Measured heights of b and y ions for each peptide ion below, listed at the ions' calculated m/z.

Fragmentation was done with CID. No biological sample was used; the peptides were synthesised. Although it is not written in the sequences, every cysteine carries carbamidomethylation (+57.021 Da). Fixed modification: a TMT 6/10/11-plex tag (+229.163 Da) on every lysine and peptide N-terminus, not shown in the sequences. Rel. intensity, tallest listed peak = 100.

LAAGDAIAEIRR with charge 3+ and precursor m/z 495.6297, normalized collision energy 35
	175.1190=11 (y1+)
	222.6557=11 (y3++)
	287.1770=1 (y4++)
	322.6956=5 (y5++)
	331.2201=2 (y2+)
	343.2543=4 (b1+)
	379.2376=2 (y6++)
	414.2914=1 (b2+)
	414.7561=100 (y7++)
	444.3041=4 (y3+)
	472.2696=1 (y8++)
	485.3285=3 (b3+)
	536.2989=2 (y10++)
	542.3500=2 (b4+)
	571.8174=9 (y11++)
	573.3467=4 (y4+)
	644.3839=8 (y5+)
	655.8851=46 (b11++)
	657.3769=55 (b5+)
	728.4140=27 (b6+)
	757.4679=1 (y6+)
	841.4981=4 (b7+)
	912.5352=1 (b8+)
	1041.5778=5 (b9+)

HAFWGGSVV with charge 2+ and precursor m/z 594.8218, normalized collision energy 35
	217.1547=4 (y2+)
	367.2291=4 (b1+)
	386.2106=13 (b4++)
	414.7213=17 (b5++)
	418.2296=4 (y5+)
	438.2662=9 (b2+)
	443.2321=65 (b6++)
	486.7481=100 (b7++)
	536.2823=70 (b8++)
	585.3347=57 (b3+)
	604.3090=13 (y6+)
	771.4139=30 (b4+)
	828.4354=13 (b5+)
	885.4569=13 (b6+)
	972.4889=22 (b7+)

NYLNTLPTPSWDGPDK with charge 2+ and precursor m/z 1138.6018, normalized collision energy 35
	344.2131=3 (b1+)
	376.2757=23 (y1+)
	491.3027=3 (y2+)
	507.2765=11 (b2+)
	588.3555=3 (y3+)
	620.3605=13 (b3+)
	645.3769=100 (y4+)
	734.4034=19 (b4+)
	760.4039=7 (y5+)
	835.4511=40 (b5+)
	946.4832=6 (y6+)
	948.5352=79 (b6+)
	1033.5151=2 (y7+)
	1045.5880=2 (b7+)
	1146.6356=6 (b8+)
	1231.6156=3 (y9+)
	1328.6685=86 (y10+)
	1330.7205=20 (b10+)
	1441.7524=10 (y11+)
	1516.7998=3 (b11+)
	1542.8002=5 (y12+)
	1631.8267=39 (b12+)
	1656.8430=5 (y13+)
	1769.9271=2 (y14+)
	1900.9279=7 (b15+)
	1932.9905=1 (y15+)

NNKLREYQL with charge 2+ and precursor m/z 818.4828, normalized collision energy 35
	344.2131=11 (b1+)
	458.2561=7 (b2+)
	464.8026=7 (b4++)
	542.8532=52 (b5++)
	552.2664=7 (y4+)
	589.8584=4 (y7++)
	607.3745=59 (b6++)
	646.8798=7 (y8++)
	688.9062=52 (b7++)
	708.3675=22 (y5+)
	752.9354=100 (b8++)
	821.4516=15 (y6+)
	928.5980=19 (b4+)
	1178.7095=11 (y7+)
	1292.7524=15 (y8+)
	1376.8051=4 (b7+)

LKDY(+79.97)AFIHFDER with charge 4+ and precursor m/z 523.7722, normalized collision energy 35
	175.1190=3 (y1+)
	304.1616=32 (y2+)
	343.2543=1 (b1+)
	350.7597=2 (b2++)
	352.1616=8 (y5++)
	408.2732=9 (b3++)
	419.1885=3 (y3+)
	509.6106=12 (b8+++)
	517.7563=1 (y8++)
	558.6334=2 (b9+++)
	565.3066=6 (b5++)
	566.2569=13 (y4+)
	596.9757=100 (b10+++)
	638.8408=28 (b6++)
	639.9899=12 (b11+++)
	695.3828=27 (b7++)
	696.7847=4 (y10++)
	703.3158=6 (y5+)
	763.9123=1 (b8++)
	816.3999=2 (y6+)

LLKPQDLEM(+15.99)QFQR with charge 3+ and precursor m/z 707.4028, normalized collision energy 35
	343.2543=5 (b1+)
	407.3018=24 (b3++)
	450.2459=1 (y3+)
	456.3383=4 (b2+)
	541.7504=1 (y8++)
	578.3045=100 (y4+)
	654.3061=2 (y10++)
	698.4342=11 (b8++)
	725.3399=3 (y5+)
	771.9519=2 (b9++)
	813.5963=5 (b3+)
	832.9350=3 (y11++)
	835.9812=5 (b10++)
	854.3825=1 (y6+)
	889.4771=5 (y12++)
	967.4666=15 (y7+)
	973.5447=3 (b12++)
	1082.4935=1 (y8+)
	1307.6049=4 (y10+)